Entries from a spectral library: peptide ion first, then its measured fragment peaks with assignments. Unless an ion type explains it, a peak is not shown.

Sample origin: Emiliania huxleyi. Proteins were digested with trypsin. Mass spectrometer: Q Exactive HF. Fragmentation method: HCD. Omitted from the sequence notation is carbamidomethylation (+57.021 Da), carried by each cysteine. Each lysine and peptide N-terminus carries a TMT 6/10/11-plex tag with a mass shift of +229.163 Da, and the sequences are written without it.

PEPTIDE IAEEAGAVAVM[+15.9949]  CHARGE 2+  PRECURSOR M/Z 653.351
    [102.056:3] <immonium E>
    [166.053:70] <y1>
    [201.124:13] <y2-CH4SO>
    [230.171:100] <cleaved tag>
    [265.122:18] <y2>
    [315.260:7] <a1>
    [343.255:12] <b1>
    [414.292:8] <b2>
    [543.335:7] <b3>
    [672.377:9] <b4>
    [743.415:4] <b5>
    [800.436:17] <b6>
    [871.473:24] <b7>
ID confidence: 99%

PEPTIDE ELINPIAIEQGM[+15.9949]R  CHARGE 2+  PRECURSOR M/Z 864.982
    [158.093:7] <y1-NH3>
    [175.119:12] <y1>
    [230.171:100] <cleaved tag>
    [282.181:5] <internal-PIA>
    [325.187:3] <internal-INP>
    [331.218:24] <a1>
    [359.213:68] <b1>
    [396.225:3] <internal-NPIA>
    [443.236:12] <y4-CH4SO>
    [444.302:15] <a2>
    [472.297:55] <b2>
    [557.386:6] <a3>
    [585.381:24] <b3>
    [671.430:4] <a4>
    [685.363:3] <y6-CH4SO>
    [699.424:27] <b4>
    [756.400:4] <y7-CH4SO>
    [796.477:3] <b5>
    [832.981:16] <parent-CH4SO++>
    [909.562:5] <b6>
    [966.538:20] <y9-CH4SO>
    [980.598:5] <b7>
    [1080.581:9] <y10-CH4SO>
    [1193.663:5] <y11-CH4SO>
ID confidence: 99%

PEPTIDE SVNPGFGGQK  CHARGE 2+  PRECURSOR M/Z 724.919
    [120.081:3] <immonium F>
    [230.170:100] <cleaved tag>
    [289.207:10] <a1>
    [317.202:28] <b1>
    [376.276:18] <y1>
    [388.276:9] <a2>
    [398.261:3] <b2-H2O>
    [416.271:14] <b2>
    [487.308:3] <y2-NH3>
    [502.319:7] <a3>
    [504.335:2] <y2>
    [530.314:16] <b3>
    [561.356:4] <y3>
    [618.378:9] <y4>
    [765.445:4] <y5>
    [822.468:3] <y6>
    [919.520:16] <y7>
    [1033.563:3] <y8>
ID confidence: 99%